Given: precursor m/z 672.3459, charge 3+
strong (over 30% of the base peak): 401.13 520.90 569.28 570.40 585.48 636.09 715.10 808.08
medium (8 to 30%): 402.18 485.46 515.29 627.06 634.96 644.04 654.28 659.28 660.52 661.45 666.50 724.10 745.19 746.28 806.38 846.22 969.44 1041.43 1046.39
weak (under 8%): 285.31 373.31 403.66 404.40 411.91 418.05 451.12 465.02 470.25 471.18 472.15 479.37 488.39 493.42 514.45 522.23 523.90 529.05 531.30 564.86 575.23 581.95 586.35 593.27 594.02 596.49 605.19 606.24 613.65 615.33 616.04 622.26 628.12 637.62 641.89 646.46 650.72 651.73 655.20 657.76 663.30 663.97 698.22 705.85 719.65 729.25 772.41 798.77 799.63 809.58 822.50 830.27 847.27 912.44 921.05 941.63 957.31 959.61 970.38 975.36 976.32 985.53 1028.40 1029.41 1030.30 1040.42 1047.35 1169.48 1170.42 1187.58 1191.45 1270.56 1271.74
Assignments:
mz,ion
401.13,y(3)
402.18,y(3) isotope
472.15,y(4)
485.46,b(5)++
520.90,b(6)++
531.30,b(2)
585.48,b(7)++
605.19,y(10)++
636.09,b(8)++
659.28,b(3)
666.50,precursor-H2O+++
745.19,y(6)
746.28,y(6) isotope
806.38,b(4)
808.08,b(11)++
846.22,y(7)
969.44,b(5)
970.38,b(5) isotope
975.36,y(8)
976.32,y(8) isotope
1040.42,b(6)
1046.39,y(9)
1047.35,y(9) isotope
1169.48,b(7)
1170.42,b(7) isotope
1270.56,b(8)
1271.74,b(8) isotope
Potential peptides:
1. [TMTpro]-LLQFYAETC[Carbamidomethyl]P[Oxidation]APER (0.65)

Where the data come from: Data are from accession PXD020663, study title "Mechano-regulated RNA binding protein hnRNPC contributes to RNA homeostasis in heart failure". The sample was prepared from Homo sapiens. Proteolytic enzyme: trypsin. The spectra come from Orbitrap Fusion Lumos, and fragmentation was by CID. Low-resolution MS/MS; allow 0.5 m/z on fragment masses.